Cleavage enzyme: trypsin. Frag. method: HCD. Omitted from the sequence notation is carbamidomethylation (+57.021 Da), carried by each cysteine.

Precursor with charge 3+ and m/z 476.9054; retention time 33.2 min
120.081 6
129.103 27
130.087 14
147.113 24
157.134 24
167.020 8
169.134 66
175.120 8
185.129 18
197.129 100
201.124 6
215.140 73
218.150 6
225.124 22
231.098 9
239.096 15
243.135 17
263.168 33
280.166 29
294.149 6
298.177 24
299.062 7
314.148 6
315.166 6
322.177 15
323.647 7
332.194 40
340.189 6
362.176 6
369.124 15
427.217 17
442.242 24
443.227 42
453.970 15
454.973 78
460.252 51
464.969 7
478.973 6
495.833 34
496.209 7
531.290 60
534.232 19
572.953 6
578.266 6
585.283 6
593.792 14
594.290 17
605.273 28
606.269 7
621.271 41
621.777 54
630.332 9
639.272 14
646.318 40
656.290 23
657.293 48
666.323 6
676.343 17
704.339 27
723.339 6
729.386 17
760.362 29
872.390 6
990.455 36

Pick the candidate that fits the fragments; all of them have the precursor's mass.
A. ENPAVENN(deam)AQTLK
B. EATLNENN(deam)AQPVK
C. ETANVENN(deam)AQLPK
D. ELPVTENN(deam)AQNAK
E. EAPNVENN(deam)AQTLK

D. The number of matched b and y ions is 1 for A, 1 for B, 2 for C, 11 for D and 1 for E.

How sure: 0.95
What each peak is:
  147.113 y1
  218.150 y2
  332.194 y3
  460.252 y4
  531.290 y5
  646.318 y6
  760.362 y7
  990.455 y9
  593.792 y11(2+)
  243.135 b2
  340.189 b3
  129.103 y1-H2O
  130.087 y1-NH3
  201.124 y2-NH3
  315.166 y3-NH3
  442.242 y4-H2O
  443.227 y4-NH3
  585.283 y11-NH3(2+)
  225.124 b2-H2O
  322.177 b3-H2O
  215.140 a2
  280.166 internal-PVT-H2O
  298.177 internal-PVT
  314.148 internal-AQN
  427.217 internal-PVTE
  656.290 internal-PVTENN(deam)
  594.290 y11(2+) M+1